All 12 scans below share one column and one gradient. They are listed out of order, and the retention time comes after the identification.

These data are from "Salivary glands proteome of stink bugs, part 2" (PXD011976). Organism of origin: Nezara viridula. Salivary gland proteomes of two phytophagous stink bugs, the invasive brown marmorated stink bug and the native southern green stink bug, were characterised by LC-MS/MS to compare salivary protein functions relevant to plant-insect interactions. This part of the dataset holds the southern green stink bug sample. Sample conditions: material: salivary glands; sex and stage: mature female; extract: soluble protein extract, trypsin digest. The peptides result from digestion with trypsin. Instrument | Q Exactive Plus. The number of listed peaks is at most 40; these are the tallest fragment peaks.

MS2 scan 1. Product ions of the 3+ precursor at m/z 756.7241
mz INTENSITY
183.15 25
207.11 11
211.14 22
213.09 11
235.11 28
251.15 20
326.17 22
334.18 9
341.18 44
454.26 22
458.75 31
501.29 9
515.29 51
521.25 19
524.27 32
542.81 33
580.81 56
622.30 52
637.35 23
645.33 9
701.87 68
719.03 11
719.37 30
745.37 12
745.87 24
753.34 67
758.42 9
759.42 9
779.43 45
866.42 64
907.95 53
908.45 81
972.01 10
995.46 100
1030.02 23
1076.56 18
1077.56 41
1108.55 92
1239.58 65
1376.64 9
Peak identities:
- y4, 521.25
- y5 +T, 622.30
- y6 +M, 753.34
- y7 +I, 866.42
- y8 +E, 995.46
- y9 +I, 1108.55
- y10 +M, 1239.58
- y11 +H, 1376.64
- y12^2+ +L, 745.37
- y15^2+ +PLD, 907.95
- y16^2+ +K, 972.01
- b2 +LP, 211.14
- b3 +D, 326.17
- b4 +K, 454.26
- b7 +PLD, 779.43
- b9^2+ +LH, 515.29
- b10^2+ +M, 580.81
- b11^2+ +I, 637.35
- b12^2+ +E, 701.87
- b13^2+ +I, 758.42
- a2, 183.15
- internal PD, 213.09
- internal LH, 251.15
- internal PDK, 341.18
- y15^2+ isotope, 908.45
Peptide call: LPDKPLDLHMIEIMTMQSR, probability 0.99
Recorded at 48.9 min

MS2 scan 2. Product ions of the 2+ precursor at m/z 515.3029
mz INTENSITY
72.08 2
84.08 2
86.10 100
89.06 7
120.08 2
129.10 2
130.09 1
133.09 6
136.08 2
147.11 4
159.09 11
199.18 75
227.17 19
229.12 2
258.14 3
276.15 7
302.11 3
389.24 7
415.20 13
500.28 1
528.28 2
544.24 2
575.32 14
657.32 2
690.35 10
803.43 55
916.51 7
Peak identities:
- y1 +K, 147.11
- y2 +E, 276.15
- y3 +L, 389.24
- y4 +W, 575.32
- y5 +D, 690.35
- y6 +L, 803.43
- y7 +I, 916.51
- b2 +LI, 227.17
- y1-18, 129.10
- y1-17, 130.09
- y2-18, 258.14
- a2, 199.18
- internal LD, 229.12
- internal DW, 302.11
- internal LDW, 415.20
- internal ILDW, 528.28
- internal DWLE, 544.24
- immonium K-17, 84.08
- immonium L/I, 86.10
- immonium W, 159.09
Peptide call: LILDWLEK, probability 0.99
Recorded at 49.7 min

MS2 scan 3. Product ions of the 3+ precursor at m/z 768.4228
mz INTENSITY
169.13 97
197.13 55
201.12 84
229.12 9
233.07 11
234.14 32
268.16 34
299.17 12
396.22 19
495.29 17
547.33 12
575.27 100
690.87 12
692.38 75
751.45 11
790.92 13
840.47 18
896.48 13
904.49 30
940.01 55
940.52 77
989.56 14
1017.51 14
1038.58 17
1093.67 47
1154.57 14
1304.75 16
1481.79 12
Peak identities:
- y2 +SK, 234.14
- y5 +PED, 575.27
- y9, 1017.51
- y10 +H, 1154.57
- y12^2+ +LL, 690.87
- y13 +T, 1481.79
- y14^2+ +V, 790.92
- y15^2+ +V, 840.47
- y16^2+ +Q, 904.49
- y17^2+ +A, 940.01
- y18^2+ +V, 989.56
- y19^3+ +P, 692.38
- b2 +DI, 229.12
- a2, 201.12
- internal PV-28, 169.13
- internal PV, 197.13
- internal PVA, 268.16
- internal VAQ, 299.17
- internal PVAQ, 396.22
- internal PVAQV, 495.29
- y17^2+ isotope, 940.52
Peptide call: DIPVAQVVTLLHSELLPEDSK, probability 0.99
Recorded at 62.8 min

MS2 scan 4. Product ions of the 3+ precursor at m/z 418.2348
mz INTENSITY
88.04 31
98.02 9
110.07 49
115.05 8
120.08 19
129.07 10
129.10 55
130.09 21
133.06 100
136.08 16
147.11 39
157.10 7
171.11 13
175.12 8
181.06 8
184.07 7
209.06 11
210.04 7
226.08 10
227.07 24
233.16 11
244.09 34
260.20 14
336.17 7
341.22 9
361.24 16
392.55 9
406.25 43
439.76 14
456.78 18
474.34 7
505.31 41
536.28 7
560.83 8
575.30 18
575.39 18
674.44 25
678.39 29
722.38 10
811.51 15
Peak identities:
- y1 +K, 147.11
- y2 +L, 260.20
- y3 +T, 361.24
- y6 +VTI, 674.44
- y7 +H, 811.51
- y7^2+, 406.25
- y8^2+ +T, 456.78
- y9^2+ +P, 505.31
- b2 +DQ, 244.09
- y1-18, 129.10
- y1-17, 130.09
- y10-17^2+, 560.83
- b2-18, 226.08
- b2-17, 227.07
- a1, 88.04
- internal PTH, 336.17
- internal PTHVT, 536.28
- immonium H, 110.07
Peptide call: DQPTHVTITLK, probability 0.99
Recorded at 23.6 min

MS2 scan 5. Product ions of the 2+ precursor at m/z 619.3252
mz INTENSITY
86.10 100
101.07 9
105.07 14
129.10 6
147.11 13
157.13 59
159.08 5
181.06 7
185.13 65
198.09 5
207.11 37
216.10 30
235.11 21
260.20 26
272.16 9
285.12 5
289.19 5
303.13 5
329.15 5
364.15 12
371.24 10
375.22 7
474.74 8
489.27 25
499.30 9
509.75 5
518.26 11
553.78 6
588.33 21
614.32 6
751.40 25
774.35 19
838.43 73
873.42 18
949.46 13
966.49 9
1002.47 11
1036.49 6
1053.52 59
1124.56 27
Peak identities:
- y1 +K, 147.11
- y2 +L, 260.20
- y3 +D, 375.22
- y4 +N, 489.27
- y5 +V, 588.33
- y6 +Y, 751.40
- y7 +S, 838.43
- y8 +Q, 966.49
- y9 +S, 1053.52
- y10 +A, 1124.56
- b2 +IA, 185.13
- b3 +S, 272.16
- y1-18, 129.10
- y8-17, 949.46
- y8-18^2+, 474.74
- y9-17, 1036.49
- y9-18^2+, 518.26
- y10-18^2+, 553.78
- a2, 157.13
- internal AS, 159.08
- internal SQ-18, 198.09
- internal SQ, 216.10
- internal SQS-18, 285.12
- internal SQS, 303.13
- internal VND, 329.15
- immonium L/I, 86.10
- immonium Q, 101.07
Peptide call: IASQSYVNDLK, probability 0.99
Probable co-eluting peptide: SFEVC[+57.0215]DQPVR [z=2] - b2 235.11, b3 364.15, y3 371.24, y4 499.30, y5 614.32, y6 774.35, y7 873.42, y8 1002.47
Recorded at 23.5 min

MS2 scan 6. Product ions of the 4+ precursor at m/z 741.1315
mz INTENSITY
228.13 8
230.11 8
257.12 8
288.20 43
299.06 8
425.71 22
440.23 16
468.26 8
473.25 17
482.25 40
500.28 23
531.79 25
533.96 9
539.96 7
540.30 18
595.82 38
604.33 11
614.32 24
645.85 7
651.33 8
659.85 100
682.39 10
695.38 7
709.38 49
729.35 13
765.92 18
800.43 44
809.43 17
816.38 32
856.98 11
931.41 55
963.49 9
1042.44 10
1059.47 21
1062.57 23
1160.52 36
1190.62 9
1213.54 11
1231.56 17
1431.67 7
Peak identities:
- y2 +LR, 288.20
- y4 +PD, 500.28
- y5 +N, 614.32
- y6 +D, 729.35
- y7 +S, 816.38
- y8 +D, 931.41
- y9 +Q, 1059.47
- y10 +T, 1160.52
- y11 +A, 1231.56
- y13 +SL, 1431.67
- b7^2+, 425.71
- b8 +L, 963.49
- b8^2+, 482.25
- b9 +V, 1062.57
- b9^2+, 531.79
- b10 +Q, 1190.62
- b10^2+, 595.82
- b11^2+ +Q, 659.85
- b11^3+, 440.23
- b12^2+ +V, 709.38
- b12^3+, 473.25
- b13^2+ +L, 765.92
- b14^2+ +S, 809.43
- b14^3+, 539.96
- y9-17, 1042.44
- y11-18, 1213.54
- b11-17^2+, 651.33
- b14-18^2+, 800.43
- b15-18^2+, 856.98
- internal VQ, 228.13
- internal TQ, 230.11
- internal QQ, 257.12
Peptide call: RPTHTQELVQQVLSLATQDSDNPDLR, probability 0.99
Recorded at 50.4 min

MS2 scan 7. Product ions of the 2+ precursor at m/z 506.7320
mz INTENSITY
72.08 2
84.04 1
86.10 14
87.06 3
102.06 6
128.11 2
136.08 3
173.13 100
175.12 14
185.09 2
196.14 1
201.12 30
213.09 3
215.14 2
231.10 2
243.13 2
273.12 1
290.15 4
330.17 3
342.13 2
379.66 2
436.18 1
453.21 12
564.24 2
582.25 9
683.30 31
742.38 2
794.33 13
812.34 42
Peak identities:
- y1 +R, 175.12
- y2 +D, 290.15
- y3 +Y, 453.21
- y4 +E, 582.25
- y5 +T, 683.30
- y6 +E, 812.34
- b2 +SL, 201.12
- b3 +E, 330.17
- y2-17, 273.12
- y3-17, 436.18
- y4-18, 564.24
- y6-18, 794.33
- a2, 173.13
- internal ET-18, 213.09
- internal LE-28, 215.14
- internal ET, 231.10
- internal LE, 243.13
- immonium E-18, 84.04
- immonium L/I, 86.10
- immonium E, 102.06
- immonium Y, 136.08
Peptide call: SLETEYDR, probability 0.99
Recorded at 17.6 min

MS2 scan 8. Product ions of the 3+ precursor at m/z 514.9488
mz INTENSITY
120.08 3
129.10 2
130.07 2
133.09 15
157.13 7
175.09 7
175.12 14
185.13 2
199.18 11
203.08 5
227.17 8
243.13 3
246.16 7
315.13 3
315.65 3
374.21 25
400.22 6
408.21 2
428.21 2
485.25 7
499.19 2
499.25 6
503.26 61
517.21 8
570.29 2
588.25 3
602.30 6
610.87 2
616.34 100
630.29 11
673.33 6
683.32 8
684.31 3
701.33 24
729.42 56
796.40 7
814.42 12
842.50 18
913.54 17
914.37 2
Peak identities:
- y1 +R, 175.12
- y2 +A, 246.16
- y3 +Q, 374.21
- y4 +E, 503.26
- y5 +L, 616.34
- y6 +L, 729.42
- y7 +L, 842.50
- y8 +A, 913.54
- b2 +MA, 203.08
- b6, 517.21
- b7 +I, 630.29
- b8 +A, 701.33
- b9 +L, 814.42
- y4-18, 485.25
- b8-18, 683.32
- b9-18, 796.40
- a2, 175.09
- a7, 602.30
- a8, 673.33
- internal IA-28, 157.13
- internal IA, 185.13
- internal LL-28, 199.18
- internal LL, 227.17
- internal LE, 243.13
- internal AGEG, 315.13
Peptide call: MAAGEGIALLLEQAR, probability 0.99
Recorded at 51.9 min

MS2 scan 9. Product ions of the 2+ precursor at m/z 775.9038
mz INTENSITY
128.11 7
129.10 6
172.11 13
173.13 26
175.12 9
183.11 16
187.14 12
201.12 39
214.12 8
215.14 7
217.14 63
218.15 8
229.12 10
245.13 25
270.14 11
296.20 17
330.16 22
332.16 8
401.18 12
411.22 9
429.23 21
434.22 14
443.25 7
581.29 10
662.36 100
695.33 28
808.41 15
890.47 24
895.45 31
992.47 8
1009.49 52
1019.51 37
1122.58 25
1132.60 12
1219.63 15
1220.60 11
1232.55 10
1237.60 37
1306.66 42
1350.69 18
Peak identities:
- y2 +AK, 218.15
- y4 +SE, 434.22
- y5 +F, 581.29
- y6 +N, 695.33
- y7 +I, 808.41
- y8 +S, 895.45
- y9 +N, 1009.49
- y10 +L, 1122.58
- y11 +D, 1237.60
- y12 +L, 1350.69
- b2 +VT, 201.12
- b4 +LD, 429.23
- y1-18, 129.10
- y3-17, 330.16
- y9-17, 992.47
- b2-18, 183.11
- b3-18, 296.20
- b4-18, 411.22
- a2, 173.13
- internal TL-28, 187.14
- internal TL, 215.14
- internal LD, 229.12
- internal TLDL, 443.25
Peptide call: VTLDLNSINFSEAK, probability 0.99
Recorded at 42.5 min

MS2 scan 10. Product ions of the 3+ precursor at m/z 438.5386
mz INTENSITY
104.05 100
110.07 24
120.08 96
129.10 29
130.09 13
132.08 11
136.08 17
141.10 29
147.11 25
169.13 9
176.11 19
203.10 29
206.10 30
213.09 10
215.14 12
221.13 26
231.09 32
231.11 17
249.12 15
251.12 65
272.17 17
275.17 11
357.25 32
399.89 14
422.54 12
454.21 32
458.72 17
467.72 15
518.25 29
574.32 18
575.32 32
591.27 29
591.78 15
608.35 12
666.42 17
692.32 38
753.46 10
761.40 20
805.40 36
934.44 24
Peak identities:
- y1 +K, 147.11
- y3 +C[+57.0215]F, 454.21
- y4 +H, 591.27
- y5 +T, 692.32
- y6 +L, 805.40
- y7 +E, 934.44
- y7^2+, 467.72
- y8^2+ +T, 518.25
- y9^2+ +F, 591.78
- y1-18, 129.10
- y1-17, 130.09
- y7-18^2+, 458.72
- a2, 251.12
- internal LT, 215.14
- internal FT-28, 221.13
- internal FT-18, 231.11
- internal FT, 249.12
- immonium M, 104.05
- immonium H, 110.07
- immonium F, 120.08
Peptide call: MFTELTHC[+57.0215]FK, probability 0.99
Recorded at 31.4 min

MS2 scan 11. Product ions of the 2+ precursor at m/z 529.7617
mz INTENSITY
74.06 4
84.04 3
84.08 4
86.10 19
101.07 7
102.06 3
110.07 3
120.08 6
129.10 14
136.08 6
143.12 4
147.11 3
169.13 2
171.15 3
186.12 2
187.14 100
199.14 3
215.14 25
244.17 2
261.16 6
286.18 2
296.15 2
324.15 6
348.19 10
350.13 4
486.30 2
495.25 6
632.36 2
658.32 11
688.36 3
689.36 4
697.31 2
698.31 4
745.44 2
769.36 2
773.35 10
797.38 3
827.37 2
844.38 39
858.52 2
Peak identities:
- y1 +K, 147.11
- y2 +N, 261.16
- y3 +S, 348.19
- y4 +F, 495.25
- y5 +Y, 658.32
- y6 +D, 773.35
- y7 +A, 844.38
- b2 +TL, 215.14
- b3 +A, 286.18
- y1-18, 129.10
- a1, 74.06
- a2, 187.14
- internal ADY, 350.13
- immonium K-17, 84.08
- immonium L/I, 86.10
- immonium F, 120.08
- immonium Y, 136.08
Peptide call: TLADYFSNK, probability 0.99
Recorded at 31.2 min

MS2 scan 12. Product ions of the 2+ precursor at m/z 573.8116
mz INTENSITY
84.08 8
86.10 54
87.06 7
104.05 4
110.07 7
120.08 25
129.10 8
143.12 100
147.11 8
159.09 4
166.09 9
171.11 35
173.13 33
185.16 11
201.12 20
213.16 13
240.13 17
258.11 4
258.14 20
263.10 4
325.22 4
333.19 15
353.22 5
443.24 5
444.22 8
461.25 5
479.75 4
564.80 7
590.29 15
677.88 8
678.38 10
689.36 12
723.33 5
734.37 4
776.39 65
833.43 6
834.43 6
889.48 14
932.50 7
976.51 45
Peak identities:
- y1 +K, 147.11
- y2 +W, 333.19
- y3 +Q, 461.25
- y4 +E, 590.29
- y5 +V, 689.36
- y6 +S, 776.39
- y7 +L, 889.48
- y8 +S, 976.51
- b2 +GI, 171.11
- b3 +S, 258.14
- y1-18, 129.10
- y3-18, 443.24
- y3-17, 444.22
- y8-18^2+, 479.75
- b3-18, 240.13
- b4-18, 353.22
- a2, 143.12
- prec-18^2+, 564.80
- internal IS-28, 173.13
- internal IS, 201.12
- internal EQ, 258.11
- immonium K-17, 84.08
- immonium L/I, 86.10
- immonium W, 159.09
Peptide call: GISLSVEQWK, probability 0.99
Recorded at 36.6 min